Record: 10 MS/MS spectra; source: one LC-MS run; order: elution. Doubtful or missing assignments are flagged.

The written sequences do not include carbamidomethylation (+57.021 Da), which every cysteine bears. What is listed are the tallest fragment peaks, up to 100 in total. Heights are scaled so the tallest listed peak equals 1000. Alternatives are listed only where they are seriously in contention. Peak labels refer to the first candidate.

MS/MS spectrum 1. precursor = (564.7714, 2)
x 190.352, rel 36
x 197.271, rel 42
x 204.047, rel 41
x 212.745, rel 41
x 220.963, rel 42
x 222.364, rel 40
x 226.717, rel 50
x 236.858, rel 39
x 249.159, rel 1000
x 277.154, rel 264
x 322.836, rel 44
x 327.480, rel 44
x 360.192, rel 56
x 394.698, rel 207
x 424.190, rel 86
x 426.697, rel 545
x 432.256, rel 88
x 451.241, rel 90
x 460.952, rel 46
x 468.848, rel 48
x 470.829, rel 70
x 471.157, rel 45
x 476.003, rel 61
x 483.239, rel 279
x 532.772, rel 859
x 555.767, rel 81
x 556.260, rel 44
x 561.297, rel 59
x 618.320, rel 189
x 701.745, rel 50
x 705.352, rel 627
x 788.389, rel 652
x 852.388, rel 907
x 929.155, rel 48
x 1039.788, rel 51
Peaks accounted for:
y3 +KER	432.256
y4 +E	561.297
y5 +G	618.320
y6 +S	705.352
y7 +M(ox)	852.388
y7++	426.697
y8++ +I	483.239
b2 +YI	277.154
b3 +M(ox)	424.190
y7-CH4SO	788.389
y7-CH4SO++	394.698
y8-CH4SO++	451.241
b3-CH4SO	360.192
a2	249.159
parent-CH4SO++	532.772
parent-H2O++	555.767
parent-NH3++	556.260
Proposed peptide: YIM(ox)SGEKER
Estimated probability: 0.99
Could also be: nothing close
Modified residues: oxidation on M3
Calculated monoisotopic mass: 1127.5281 Da
Error: +0.1 ppm
Bonds covered: 6 of 8
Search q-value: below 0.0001
Protein: GOLD domain-containing protein (CTHT_0061170, G0SF86)
Neutral mass: 1127.528 Da

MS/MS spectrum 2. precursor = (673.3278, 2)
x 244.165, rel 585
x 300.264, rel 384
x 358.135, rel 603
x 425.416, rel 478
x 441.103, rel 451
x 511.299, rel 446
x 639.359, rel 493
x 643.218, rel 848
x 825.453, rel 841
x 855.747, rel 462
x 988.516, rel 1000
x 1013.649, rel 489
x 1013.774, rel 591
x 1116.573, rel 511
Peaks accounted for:
y5	511.299
y6 +Q	639.359
y8 +SV	825.453
y9 +Y	988.516
y10 +Q	1116.573
b3 +NDQ	358.135
Proposed peptide: NDQYSVQAPAPR
Estimated probability: 0.90
Could also be: nothing close
Modified residues: none
Calculated monoisotopic mass: 1344.6422 Da
Error: -0.9 ppm
Bonds covered: 5 of 11
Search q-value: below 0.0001
Protein: Uncharacterized protein (CTHT_0010220, G0S0J3)
Neutral mass: 1344.641 Da

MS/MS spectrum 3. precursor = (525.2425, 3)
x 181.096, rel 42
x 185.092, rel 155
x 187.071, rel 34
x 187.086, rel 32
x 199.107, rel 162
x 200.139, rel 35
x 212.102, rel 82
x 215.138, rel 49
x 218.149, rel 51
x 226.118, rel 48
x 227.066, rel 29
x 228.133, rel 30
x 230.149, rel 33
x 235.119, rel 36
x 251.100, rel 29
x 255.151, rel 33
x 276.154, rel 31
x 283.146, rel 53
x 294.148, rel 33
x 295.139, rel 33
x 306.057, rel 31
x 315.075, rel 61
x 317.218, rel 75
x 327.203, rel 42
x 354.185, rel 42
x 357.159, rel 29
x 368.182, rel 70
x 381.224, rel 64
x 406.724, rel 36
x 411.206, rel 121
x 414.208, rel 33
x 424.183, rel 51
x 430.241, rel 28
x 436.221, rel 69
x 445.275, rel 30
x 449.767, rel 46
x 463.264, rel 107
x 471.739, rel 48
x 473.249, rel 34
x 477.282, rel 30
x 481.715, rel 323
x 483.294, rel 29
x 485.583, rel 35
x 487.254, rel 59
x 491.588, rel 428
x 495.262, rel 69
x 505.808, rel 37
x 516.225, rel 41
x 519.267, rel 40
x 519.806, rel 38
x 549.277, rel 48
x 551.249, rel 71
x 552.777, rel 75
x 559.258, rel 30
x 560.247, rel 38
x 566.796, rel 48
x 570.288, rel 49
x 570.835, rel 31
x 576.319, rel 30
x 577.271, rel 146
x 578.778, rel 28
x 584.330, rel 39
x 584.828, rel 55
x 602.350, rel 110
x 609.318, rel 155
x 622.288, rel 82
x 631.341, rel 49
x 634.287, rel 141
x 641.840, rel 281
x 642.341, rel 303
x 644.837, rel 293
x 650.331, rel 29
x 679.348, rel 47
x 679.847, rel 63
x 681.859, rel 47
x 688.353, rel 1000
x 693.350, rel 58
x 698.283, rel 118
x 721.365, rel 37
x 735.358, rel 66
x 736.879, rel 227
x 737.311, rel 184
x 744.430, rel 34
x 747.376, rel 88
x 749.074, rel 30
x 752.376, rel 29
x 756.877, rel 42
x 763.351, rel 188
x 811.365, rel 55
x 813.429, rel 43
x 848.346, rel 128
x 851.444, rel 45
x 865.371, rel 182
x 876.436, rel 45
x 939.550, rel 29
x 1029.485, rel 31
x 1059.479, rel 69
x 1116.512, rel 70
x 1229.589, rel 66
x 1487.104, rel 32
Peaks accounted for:
y2 +M(ox)K	294.148
y4 +EQ	551.249
y5 +M(ox)	698.283
y6 +L	811.365
b3 +QRE	414.208
b4 +Y	577.271
b5 +W	763.351
b6 +L	876.436
y2-CH4SO	230.149
y5-CH4SO	634.287
b4-H2O	559.258
b4-NH3	560.247
a4	549.277
a5	735.358
Proposed peptide: QREYWLM(ox)EQM(ox)K
Estimated probability: 0.90
Could also be: nothing close
Modified residues: oxidation on M7 and oxidation on M10
Calculated monoisotopic mass: 1572.7065 Da
Error: -0.5 ppm
Bonds covered: 6 of 10
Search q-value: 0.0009
Protein: Lon protease homolog, mitochondrial (PIM1, G0S8D7)
Neutral mass: 1572.706 Da

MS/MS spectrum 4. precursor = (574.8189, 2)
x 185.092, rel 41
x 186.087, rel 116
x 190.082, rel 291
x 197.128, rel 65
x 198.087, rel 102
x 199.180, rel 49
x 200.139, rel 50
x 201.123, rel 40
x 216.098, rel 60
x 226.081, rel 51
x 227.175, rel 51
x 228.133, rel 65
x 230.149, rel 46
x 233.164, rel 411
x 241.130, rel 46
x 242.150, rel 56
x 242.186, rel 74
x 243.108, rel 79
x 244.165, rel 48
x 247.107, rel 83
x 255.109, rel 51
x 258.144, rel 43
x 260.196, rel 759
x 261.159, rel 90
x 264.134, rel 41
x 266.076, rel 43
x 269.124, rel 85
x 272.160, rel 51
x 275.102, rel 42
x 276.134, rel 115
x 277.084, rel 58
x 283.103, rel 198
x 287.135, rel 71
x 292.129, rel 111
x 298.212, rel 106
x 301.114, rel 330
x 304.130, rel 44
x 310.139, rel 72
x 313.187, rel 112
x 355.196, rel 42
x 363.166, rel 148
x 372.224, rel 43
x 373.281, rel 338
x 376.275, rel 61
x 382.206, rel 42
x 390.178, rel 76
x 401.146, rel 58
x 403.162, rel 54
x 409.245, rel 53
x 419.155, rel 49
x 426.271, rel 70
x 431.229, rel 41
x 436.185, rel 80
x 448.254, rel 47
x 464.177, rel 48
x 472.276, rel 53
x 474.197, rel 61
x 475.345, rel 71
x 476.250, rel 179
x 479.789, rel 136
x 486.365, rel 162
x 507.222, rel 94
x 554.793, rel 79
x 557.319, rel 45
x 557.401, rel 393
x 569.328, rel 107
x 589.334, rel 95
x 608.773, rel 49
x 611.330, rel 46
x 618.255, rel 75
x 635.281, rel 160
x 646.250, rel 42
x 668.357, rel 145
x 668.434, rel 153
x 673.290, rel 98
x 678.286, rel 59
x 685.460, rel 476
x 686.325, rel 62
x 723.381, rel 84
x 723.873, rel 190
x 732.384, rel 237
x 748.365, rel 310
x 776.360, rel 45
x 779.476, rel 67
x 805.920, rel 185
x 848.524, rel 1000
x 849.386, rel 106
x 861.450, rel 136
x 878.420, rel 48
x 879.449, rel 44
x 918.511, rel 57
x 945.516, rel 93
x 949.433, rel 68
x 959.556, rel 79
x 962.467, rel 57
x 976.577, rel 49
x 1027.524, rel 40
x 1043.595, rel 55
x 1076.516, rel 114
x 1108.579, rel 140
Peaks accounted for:
y2 +LK	260.196
y3 +I	373.281
y4 +I	486.365
y5 +A	557.401
y6 +Q	685.460
y7 +Y	848.524
y8 +Q	976.577
b3 +DGQ	301.114
b4 +Y	464.177
b7 +QAI	776.360
y2-H2O	242.186
y6-NH3	668.434
y8-NH3	959.556
b3-H2O	283.103
b6-NH3	646.250
a4	436.185
a7	748.365
internal AII	298.212
internal QAI	313.187
internal YQA	363.166
internal QAII	426.271
internal YQAI	476.250
Proposed peptide: DGQYQAIILK
Estimated probability: 0.99
Could also be: nothing close
Modified residues: none
Calculated monoisotopic mass: 1147.6237 Da
Error: -0.4 ppm
Bonds covered: 7 of 9
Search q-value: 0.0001
Protein: alpha-glucosidase (CTHT_0064960, G0SG42)
Neutral mass: 1147.623 Da
Apparently also in the isolation window: IFQNLYGRYPPDLK, charge 3, m/z 575.31; its peaks: b2 261.159, y4 472.276, y5 569.328, y8 945.516, y9 1108.579

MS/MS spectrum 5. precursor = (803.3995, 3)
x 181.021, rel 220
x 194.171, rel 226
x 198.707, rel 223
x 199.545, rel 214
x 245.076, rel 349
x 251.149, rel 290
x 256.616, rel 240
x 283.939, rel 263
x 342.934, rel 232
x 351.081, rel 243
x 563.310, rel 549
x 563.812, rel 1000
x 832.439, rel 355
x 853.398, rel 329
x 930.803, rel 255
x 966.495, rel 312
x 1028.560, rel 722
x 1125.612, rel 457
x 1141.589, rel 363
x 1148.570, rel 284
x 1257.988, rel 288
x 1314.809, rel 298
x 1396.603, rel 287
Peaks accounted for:
y7	832.439
y9 +PV	1028.560
y10 +P	1125.612
y10++	563.310
b2 +IH	251.149
b8	853.398
b9 +L	966.495
Proposed peptide: IHTITGDDLSDDPPVSEDQLIK
Estimated probability: 0.90
Could also be: nothing close
Modified residues: none
Calculated monoisotopic mass: 2407.1755 Da
Error: +0.5 ppm
Bonds covered: 6 of 21
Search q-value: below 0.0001
Protein: Nucleoporin NUP82 (NUP82, G0S4F3)
Neutral mass: 2407.177 Da

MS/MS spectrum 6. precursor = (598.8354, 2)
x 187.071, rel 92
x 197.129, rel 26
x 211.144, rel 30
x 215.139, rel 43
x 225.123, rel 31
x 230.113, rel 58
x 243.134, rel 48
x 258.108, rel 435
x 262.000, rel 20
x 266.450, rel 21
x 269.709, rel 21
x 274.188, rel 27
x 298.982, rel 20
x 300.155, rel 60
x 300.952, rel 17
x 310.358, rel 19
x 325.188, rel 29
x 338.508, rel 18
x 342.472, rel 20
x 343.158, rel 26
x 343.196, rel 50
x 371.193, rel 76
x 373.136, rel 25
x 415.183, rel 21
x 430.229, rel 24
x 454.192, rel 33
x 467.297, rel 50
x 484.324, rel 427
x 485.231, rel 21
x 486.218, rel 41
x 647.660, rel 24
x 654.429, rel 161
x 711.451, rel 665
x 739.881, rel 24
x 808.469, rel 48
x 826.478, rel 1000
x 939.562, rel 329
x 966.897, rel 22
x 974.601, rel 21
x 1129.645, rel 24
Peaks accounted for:
y2 +VR	274.188
y4 +PI	484.324
y6 +GL	654.429
y7 +G	711.451
y8 +D	826.478
y9 +L	939.562
b3 +AGE	258.108
b4 +L	371.193
b5 +D	486.218
y4-NH3	467.297
y8-H2O	808.469
a3	230.113
a4	343.196
internal GE	187.071
internal LP	211.144
internal EL-CO	215.139
internal EL-H2O	225.123
internal EL	243.134
internal GEL	300.155
internal GGLP	325.188
internal GELD	415.183
Proposed peptide: AGELDGGLPIVR
Estimated probability: 0.99
Could also be: nothing close
Modified residues: none
Calculated monoisotopic mass: 1195.6561 Da
Error: +0.1 ppm
Bonds covered: 6 of 11
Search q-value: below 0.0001
Protein: Voltage-gated chloride channel-like protein (CTHT_0070490, G0SHL8)
Neutral mass: 1195.656 Da

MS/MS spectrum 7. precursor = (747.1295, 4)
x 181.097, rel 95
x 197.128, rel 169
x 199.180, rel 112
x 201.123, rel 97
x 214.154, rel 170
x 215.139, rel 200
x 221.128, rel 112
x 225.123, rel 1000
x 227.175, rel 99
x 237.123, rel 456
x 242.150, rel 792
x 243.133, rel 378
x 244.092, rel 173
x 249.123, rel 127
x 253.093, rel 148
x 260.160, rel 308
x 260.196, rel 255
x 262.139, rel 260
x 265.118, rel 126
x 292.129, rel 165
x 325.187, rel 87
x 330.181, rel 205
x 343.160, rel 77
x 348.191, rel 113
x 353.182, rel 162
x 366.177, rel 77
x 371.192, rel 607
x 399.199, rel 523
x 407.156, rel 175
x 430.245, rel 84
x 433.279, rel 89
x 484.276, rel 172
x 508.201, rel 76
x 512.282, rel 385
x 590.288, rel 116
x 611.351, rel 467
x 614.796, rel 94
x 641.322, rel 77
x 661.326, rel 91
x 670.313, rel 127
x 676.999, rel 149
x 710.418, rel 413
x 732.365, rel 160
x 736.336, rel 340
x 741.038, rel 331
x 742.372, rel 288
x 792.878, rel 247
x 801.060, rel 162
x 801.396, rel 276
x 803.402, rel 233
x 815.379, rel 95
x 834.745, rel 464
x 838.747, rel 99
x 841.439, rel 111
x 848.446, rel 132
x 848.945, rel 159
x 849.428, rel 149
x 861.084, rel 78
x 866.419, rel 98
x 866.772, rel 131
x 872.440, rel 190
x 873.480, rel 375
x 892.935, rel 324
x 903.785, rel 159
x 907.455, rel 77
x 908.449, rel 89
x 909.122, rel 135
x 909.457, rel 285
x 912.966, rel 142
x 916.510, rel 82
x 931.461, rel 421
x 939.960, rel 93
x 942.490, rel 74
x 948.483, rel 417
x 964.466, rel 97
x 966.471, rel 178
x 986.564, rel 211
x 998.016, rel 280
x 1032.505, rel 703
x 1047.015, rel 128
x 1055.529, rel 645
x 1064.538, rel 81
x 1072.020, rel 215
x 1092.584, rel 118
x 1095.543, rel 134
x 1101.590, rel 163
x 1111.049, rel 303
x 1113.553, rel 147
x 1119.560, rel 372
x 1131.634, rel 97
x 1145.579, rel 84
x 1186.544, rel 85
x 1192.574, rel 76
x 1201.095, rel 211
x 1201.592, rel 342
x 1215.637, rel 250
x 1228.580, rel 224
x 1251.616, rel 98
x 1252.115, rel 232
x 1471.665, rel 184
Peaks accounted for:
y2 +DK	262.139
y3 +H	399.199
y4 +I	512.282
y5 +V	611.351
y6 +V	710.418
y7 +Y	873.480
y8 +L	986.564
y9 +D	1101.590
y10 +N	1215.637
y14++	848.446
y15++ +E	912.966
y16++ +A	948.483
y17++ +V	998.016
y18++ +D	1055.529
y19++ +Q	1119.560
y20++ +Y	1201.095
y20+++	801.060
y21++ +T	1251.616
y21+++	834.745
y22+++ +L	872.440
b2 +(ac)-SL	243.133
b3 +Q	371.192
b4 +L	484.276
y18-NH3++	1047.015
y19-NH3++	1111.049
y20-NH3++	1192.574
b2-H2O	225.123
b3-H2O	353.182
a2	215.139
internal LQ-CO	214.154
internal TY-CO	237.123
internal LQ	242.150
internal QD	244.092
internal HD	253.093
internal TY	265.118
internal YQ	292.129
internal QDV	343.160
internal IHD	366.177
internal YQD	407.156
internal TYQD	508.201
y20+++ M+1	801.396
y14++ M+1	848.945
y20++ M+1	1201.592
y21++ M+1	1252.115
Proposed peptide: (ac)-SLQLTYQDVAEHNTKNDLYVVIHDK
Estimated probability: 0.99
Could also be: nothing close
Modified residues: acetylation on the N-terminus
Calculated monoisotopic mass: 2984.4880 Da
Error: +0.3 ppm
Bonds covered: 19 of 24
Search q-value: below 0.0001
Protein: Putative membrane bound hemoprotein (CTHT_0041440, G0SA93)
Neutral mass: 2984.489 Da

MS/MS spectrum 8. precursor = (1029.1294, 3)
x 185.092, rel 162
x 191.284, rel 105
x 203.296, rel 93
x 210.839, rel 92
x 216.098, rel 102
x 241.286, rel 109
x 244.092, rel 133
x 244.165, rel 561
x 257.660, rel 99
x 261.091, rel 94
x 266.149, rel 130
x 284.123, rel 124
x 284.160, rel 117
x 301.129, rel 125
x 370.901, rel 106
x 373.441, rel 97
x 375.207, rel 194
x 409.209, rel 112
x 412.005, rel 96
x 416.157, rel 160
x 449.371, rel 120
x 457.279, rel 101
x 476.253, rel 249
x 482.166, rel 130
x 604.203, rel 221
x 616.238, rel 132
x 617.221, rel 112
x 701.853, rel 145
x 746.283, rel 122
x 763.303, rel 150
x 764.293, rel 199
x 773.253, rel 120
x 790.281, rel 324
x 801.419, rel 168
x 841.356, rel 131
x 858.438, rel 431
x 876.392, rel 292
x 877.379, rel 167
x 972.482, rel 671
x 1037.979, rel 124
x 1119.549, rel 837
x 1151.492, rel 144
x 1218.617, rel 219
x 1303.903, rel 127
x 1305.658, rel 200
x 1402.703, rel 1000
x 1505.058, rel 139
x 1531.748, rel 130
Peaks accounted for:
y2 +PK	244.165
y3 +M	375.207
y4 +T	476.253
y7 +PEV	801.419
y8 +G	858.438
y9 +N	972.482
y10 +F	1119.549
y11 +V	1218.617
y12 +S	1305.658
y13 +P	1402.703
y13++	701.853
y14 +E	1531.748
b6-H2O	616.238
b6-NH3	617.221
b7-H2O	763.303
b7-NH3	764.293
b8-H2O	876.392
b8-NH3	877.379
internal PS	185.092
internal NT	216.098
internal EN	244.092
internal ME	261.091
internal PSV-H2O	266.149
internal GPE	284.123
internal PSV	284.160
internal WN	301.129
internal WND	416.157
Proposed peptide: GTMENTFIWNDMNEPSVFNGPEVTMPK
Estimated probability: 0.90
Could also be: nothing close
Modified residues: none
Calculated monoisotopic mass: 3084.3667 Da
Error: -0.1 ppm
Bonds covered: 11 of 26
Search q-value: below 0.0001
Protein: alpha-glucosidase (CTHT_0064960, G0SG42)
Neutral mass: 3084.366 Da

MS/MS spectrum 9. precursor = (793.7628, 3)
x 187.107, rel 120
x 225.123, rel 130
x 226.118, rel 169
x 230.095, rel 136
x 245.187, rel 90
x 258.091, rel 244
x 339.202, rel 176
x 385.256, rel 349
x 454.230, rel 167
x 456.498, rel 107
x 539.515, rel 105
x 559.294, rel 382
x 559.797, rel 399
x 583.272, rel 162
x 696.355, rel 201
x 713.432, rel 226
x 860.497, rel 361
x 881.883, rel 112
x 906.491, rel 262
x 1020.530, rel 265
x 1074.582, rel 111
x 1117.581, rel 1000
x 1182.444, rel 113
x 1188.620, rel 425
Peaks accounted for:
y3 +PIR	385.256
y6 +NTI	713.432
y7 +F	860.497
y8 +C	1020.530
y9 +P	1117.581
y9++	559.294
y10 +A	1188.620
b2 +SV	187.107
b10-H2O	1074.582
internal PQ	226.118
internal PC-CO	230.095
internal PC	258.091
internal LPQ	339.202
internal PQID	454.230
internal PQIDE	583.272
internal PQIDEL	696.355
y9++ M+1	559.797
Proposed peptide: SVPLPQIDELVAPCFNTIPIR
Estimated probability: 0.90
Could also be: nothing close
Modified residues: only the fixed ones
Calculated monoisotopic mass: 2378.2668 Da
Error: -0.1 ppm
Bonds covered: 7 of 20
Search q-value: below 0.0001
Protein: Nonribosomal peptide synthase-like protein (CTHT_0021160, G0S8B6)
Neutral mass: 2378.267 Da

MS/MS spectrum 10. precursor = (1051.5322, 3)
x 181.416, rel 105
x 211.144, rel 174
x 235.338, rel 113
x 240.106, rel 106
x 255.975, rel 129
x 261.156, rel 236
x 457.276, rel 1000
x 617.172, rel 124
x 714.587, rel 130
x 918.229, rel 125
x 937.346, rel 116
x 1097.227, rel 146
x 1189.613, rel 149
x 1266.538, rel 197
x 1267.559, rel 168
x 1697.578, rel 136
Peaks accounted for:
y2 +NK	261.156
y4 +PV	457.276
y11	1189.613
b11	1266.538
internal PL	211.144
Proposed peptide: QYSPMAVNEM(ox)VPLIFAGVNGYLDAVPVNK
Estimated probability: 0.30
Could also be: QYSPM(ox)AVNEMVPLIFAGVNGYLDAVPVNK - 0.30
Neutral mass: 3151.575 Da

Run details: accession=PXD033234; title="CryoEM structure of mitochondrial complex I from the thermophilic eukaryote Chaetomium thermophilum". In terms of species, the sample is from Thermochaetoides thermophila. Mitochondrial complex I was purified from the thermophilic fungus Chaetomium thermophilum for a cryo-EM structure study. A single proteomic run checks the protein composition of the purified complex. Sample conditions: material: purified mitochondrial complex I. The peptides result from digestion with trypsin. The measurements used Orbitrap Fusion Lumos as the mass spectrometer and HCD for fragmentation.